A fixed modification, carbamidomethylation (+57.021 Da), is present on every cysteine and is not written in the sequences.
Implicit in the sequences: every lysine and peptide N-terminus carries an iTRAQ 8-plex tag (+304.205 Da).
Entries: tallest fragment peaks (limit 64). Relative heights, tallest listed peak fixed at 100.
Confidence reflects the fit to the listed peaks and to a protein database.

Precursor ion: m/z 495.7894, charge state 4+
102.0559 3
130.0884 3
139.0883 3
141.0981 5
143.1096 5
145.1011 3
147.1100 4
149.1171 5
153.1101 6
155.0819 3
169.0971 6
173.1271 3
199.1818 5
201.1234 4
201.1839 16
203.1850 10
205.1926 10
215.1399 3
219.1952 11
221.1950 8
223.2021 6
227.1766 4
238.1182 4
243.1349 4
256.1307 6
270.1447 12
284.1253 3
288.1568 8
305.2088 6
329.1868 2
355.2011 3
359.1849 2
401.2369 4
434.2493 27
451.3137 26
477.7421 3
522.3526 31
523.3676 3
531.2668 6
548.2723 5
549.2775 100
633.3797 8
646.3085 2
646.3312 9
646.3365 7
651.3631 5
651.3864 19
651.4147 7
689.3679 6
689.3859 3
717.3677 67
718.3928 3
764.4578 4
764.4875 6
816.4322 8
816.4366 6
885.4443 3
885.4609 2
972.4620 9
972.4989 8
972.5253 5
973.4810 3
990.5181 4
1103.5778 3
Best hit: EDPAVSSLLIEAK - confident, 99%
Mods: only the fixed ones
Calculated mass: 1979.1400 Da
Matched intensity: 62%
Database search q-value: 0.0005
From protein: Glutathione-dependent dehydroascorbate reductase (GSTO1, A0ABI7VZF3)
Protein's organism: Felis catus
Precursor neutral mass: 1979.128 Da
Annotation: 549.28 is b2; 717.37 is b4; 522.35 is y2; 434.25 is b1; 451.31 is y1; 651.39 is y3; 972.50 is b7-H2O; 633.38 is y3-H2O; 646.34 is b3; 169.10 is int. PA; 305.21 is tag ion; 764.49 is y4; 689.37 is a4; 816.44 is b5; 531.27 is b2-H2O; 201.12 is int. SL; 401.24 is int. SSLL; 243.13 is int. IE; 990.52 is b7; 173.13 is int. SL-CO; 215.14 is int. IE-CO; 102.06 is imm E; 1103.58 is b8; 885.46 is b6-H2O

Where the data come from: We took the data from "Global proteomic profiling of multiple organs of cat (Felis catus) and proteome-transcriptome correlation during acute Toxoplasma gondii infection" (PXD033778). The biological source of the sample is Felis catus. Sample conditions: time: 7 days post-infection. Proteolysis: trypsin. Tandem mass spectra were obtained on TripleTOF 5600.